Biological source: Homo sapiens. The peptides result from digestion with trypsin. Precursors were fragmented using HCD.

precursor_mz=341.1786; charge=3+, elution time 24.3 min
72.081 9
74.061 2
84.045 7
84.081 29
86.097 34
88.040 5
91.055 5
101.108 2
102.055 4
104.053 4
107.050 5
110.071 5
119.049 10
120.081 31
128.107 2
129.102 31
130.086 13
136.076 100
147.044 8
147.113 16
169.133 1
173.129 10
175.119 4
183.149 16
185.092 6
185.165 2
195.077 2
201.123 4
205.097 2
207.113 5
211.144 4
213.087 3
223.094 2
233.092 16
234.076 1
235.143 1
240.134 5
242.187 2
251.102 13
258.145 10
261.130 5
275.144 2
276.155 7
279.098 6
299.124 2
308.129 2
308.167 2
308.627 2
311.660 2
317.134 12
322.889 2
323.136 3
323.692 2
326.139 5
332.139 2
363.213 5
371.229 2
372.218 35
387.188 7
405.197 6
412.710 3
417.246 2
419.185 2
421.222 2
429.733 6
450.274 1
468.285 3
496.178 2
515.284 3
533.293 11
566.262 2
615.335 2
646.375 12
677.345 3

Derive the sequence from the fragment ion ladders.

The neutral mass of the precursor (m/z 341.1786, 3+) is 1020.514 Da.

y series | from C-terminus | start H2O + H+ (19.018):
y1 147.113: +128.095 = K
y2 276.155: +129.042 = E
y3 405.197: +129.042 = E
y4 533.293: +128.096 = K
y5 646.375: +113.082 = L/I
Spacing between the final y ion and MH+: 375.15 = an unassigned stretch

These steps get as far as [375.15 Da]LKEEK, leaving the gaps open. Mass does not tell L from I, so L stands for either.

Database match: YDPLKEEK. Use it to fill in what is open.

- YDP: calculated 375.143, observed 375.15
Calculated mass 1020.513 Da; observed 1020.514 Da.

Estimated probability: 0.99
Explained peaks:
147.113: y1
74.061: y1 2+
276.155: y2
405.197: y3
533.293: y4
646.375: y5
323.692: y5 2+
372.218: y6 2+
429.733: y7 2+
279.098: b2
129.102: y1-H2O
130.086: y1-NH3
258.145: y2-H2O
387.188: y3-H2O
515.284: y4-H2O
363.213: y6-H2O 2+
421.222: y7-NH3 2+
251.102: a2
183.149: internal PL-CO
185.092: internal DP-CO
211.144: internal PL
213.087: internal DP
242.187: internal LK
371.229: internal LKE
84.045: immonium E-H2O
84.081: immonium K-NH3
86.097: immonium L/I
88.040: immonium D
101.108: immonium K
102.055: immonium E
136.076: immonium Y